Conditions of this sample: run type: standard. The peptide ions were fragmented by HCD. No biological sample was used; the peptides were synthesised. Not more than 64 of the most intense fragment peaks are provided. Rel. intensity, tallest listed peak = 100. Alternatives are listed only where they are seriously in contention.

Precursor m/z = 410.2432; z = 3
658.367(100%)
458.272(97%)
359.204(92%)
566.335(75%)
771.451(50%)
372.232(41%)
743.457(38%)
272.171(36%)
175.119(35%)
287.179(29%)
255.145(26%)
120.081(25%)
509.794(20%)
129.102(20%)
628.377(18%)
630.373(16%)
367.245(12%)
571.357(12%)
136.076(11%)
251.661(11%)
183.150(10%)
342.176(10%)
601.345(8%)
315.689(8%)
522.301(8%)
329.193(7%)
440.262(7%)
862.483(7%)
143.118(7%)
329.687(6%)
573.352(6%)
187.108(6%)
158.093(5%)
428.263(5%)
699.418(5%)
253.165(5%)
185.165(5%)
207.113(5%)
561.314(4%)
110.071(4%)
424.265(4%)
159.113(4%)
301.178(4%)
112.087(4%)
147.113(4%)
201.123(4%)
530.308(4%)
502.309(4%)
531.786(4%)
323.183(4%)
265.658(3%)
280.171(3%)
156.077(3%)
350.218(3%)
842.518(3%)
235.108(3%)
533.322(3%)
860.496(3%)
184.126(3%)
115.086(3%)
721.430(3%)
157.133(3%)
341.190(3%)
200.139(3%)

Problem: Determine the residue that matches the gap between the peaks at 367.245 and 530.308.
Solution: Measured gap 163.063 versus residue mass 163.063: a match to tyrosine (Y).

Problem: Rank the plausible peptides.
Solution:
- PLRYAGLVSPR, probability 0.99

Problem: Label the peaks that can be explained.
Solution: [(112.087, "immonium R-NH3"), (136.076, "immonium Y"), (158.093, "y1-NH3"), (159.113, "int(VS-CO)"), (175.119, "y1"), (183.150, "a2"), (184.126, "b3(2+)"), (187.108, "int(VS)"), (207.113, "int(YA-CO)"), (235.108, "int(YA)"), (255.145, "y2-NH3"), (265.658, "b4(2+)"), (272.171, "y2"), (301.178, "b5(2+)"), (329.687, "b6(2+)"), (341.190, "y3-H2O"), (342.176, "y3-NH3"), (350.218, "b3-NH3"), (359.204, "y3"), (367.245, "b3"), (440.262, "y4-H2O"), (458.272, "y4"), (509.794, "y9(2+)"), (530.308, "b4"), (566.335, "y10(2+)"), (571.357, "y5"), (573.352, "a5"), (601.345, "b5"), (628.377, "y6"), (630.373, "a6"), (658.367, "b6"), (699.418, "y7"), (743.457, "a7"), (771.451, "b7"), (862.483, "y8")]